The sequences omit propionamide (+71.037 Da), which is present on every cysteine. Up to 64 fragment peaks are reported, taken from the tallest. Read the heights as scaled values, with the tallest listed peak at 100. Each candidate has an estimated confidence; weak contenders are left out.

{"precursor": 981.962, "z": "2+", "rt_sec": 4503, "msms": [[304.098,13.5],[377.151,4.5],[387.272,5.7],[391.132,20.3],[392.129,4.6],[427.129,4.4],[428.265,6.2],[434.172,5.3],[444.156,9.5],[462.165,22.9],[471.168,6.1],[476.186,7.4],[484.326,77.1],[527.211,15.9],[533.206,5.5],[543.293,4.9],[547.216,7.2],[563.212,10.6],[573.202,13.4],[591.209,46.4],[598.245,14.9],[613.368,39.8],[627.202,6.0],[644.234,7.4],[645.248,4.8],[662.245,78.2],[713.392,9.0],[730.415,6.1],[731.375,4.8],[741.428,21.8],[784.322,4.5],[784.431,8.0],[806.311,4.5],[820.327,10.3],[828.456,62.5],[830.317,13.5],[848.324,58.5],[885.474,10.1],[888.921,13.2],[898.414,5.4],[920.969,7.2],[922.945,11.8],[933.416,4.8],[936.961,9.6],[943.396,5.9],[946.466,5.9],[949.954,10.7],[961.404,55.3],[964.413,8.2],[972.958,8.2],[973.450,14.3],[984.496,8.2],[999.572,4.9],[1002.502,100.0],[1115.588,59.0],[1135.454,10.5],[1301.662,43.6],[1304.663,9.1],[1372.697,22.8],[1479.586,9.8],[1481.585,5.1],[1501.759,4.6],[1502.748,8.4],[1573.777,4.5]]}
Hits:
  DAGM(ox)AEAWLCSQEPLVR (prob. 99%)
Modified residues: oxidation on M4
Chemical formula: C83H131N23O28S2
Theoretical neutral mass: 1961.8975 Da
Explained intensity: 82%
Organism: Homo sapiens
Order not fixed by the main ion series: D1-A2, G3-M4, L15-R17
Interpreted peaks:
* 387.272 = y3+
* 391.132 = b4+
* 434.172 = a5+
* 444.156 = b5-H2O+
* 462.165 = b5+
* 484.326 = y4+
* 527.211 = b6-CH4SO+
* 563.212 = a6+
* 573.202 = b6-H2O+
* 591.209 = b6+
* 598.245 = b7-CH4SO+
* 613.368 = y5+
* 644.234 = b7-H2O+
* 662.245 = b7+
* 741.428 = y6+
* 784.322 = b8-CH4SO+
* 820.327 = a8+
* 828.456 = y7+
* 830.317 = b8-H2O+
* 848.324 = b8+
* 888.921 = y15++
* 933.416 = a9+
* 943.396 = b9-H2O+
* 949.954 = prec-CH4SO++
* 961.404 = b9+
* 972.958 = prec-H2O++
* 973.450 = prec-NH3++
* 984.496 = y8-H2O+
* 1002.502 = y8+
* 1115.588 = y9+
* 1135.454 = b10+
* 1301.662 = y10+
* 1372.697 = y11+
* 1479.586 = b13+
* 1501.759 = y12+

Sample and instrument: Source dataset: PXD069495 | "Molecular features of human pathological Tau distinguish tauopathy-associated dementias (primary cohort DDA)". The material is from Homo sapiens. Conditions of this sample: material: cerebral cortex; clinical group: chronic traumatic encephalopathy; extract: sarkosyl-insoluble fraction. Proteolysis: trypsin. Which instrument? timsTOF Pro.